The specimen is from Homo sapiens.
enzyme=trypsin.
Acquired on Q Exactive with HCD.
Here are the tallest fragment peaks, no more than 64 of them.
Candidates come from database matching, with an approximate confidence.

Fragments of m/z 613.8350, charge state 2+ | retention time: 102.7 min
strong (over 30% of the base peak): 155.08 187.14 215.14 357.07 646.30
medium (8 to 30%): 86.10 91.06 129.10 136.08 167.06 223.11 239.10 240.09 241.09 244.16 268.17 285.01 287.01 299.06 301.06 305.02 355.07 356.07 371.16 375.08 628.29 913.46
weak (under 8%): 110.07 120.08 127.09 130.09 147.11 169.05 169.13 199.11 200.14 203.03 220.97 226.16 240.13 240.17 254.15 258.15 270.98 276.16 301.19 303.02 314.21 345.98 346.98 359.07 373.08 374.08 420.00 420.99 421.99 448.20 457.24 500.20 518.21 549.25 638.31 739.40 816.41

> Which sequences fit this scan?
- TLVPGIPTGDEK (0.99)

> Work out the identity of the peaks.
m/z 147.11: y1 +K
m/z 276.16: y2 +E
m/z 448.20: y4 +GD
m/z 549.25: y5 +T
m/z 646.30: y6 +P
m/z 816.41: y8 +GI
m/z 913.46: y9 +P
m/z 457.24: y9^2+
m/z 215.14: b2 +TL
m/z 314.21: b3 +V
m/z 129.10: y1-H2O
m/z 130.09: y1-NH3
m/z 258.15: y2-H2O
m/z 628.29: y6-H2O
m/z 187.14: a2
m/z 127.09: internal PG-CO
m/z 155.08: internal PG
m/z 199.11: internal PT
m/z 254.15: internal VPG
m/z 268.17: internal PGI
m/z 371.16: internal PTGD
m/z 500.20: internal PTGDE
m/z 86.10: L/I immonium

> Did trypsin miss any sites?
There are none.

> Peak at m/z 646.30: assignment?
The m/z 646.30 peak is y6, meaning the last 6 residues (PTGDEK), charge 1+.

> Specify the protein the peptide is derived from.
Zinc finger protein 638 (ZNF638, Q14966), residues 1282 to 1293.